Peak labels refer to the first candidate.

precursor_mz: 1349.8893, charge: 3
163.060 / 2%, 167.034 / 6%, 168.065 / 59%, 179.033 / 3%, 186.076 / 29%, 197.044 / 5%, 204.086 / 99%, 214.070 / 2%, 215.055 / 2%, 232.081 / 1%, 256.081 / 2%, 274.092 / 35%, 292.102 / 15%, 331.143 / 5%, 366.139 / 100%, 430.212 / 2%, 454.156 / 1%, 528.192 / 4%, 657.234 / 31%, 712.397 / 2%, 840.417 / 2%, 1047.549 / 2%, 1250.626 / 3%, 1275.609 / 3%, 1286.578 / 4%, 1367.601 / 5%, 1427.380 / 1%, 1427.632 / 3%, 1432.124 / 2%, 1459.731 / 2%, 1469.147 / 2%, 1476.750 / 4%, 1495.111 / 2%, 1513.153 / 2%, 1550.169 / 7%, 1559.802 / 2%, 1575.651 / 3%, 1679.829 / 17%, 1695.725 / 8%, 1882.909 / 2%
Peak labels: -
Best match: not identified
Neutral mass: 4046.646 Da

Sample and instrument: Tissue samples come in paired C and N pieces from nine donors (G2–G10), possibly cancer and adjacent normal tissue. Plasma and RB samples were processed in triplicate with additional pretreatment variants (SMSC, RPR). Proteins were subjected to digestion with trypsin. Fragmentation was carried out by HCD.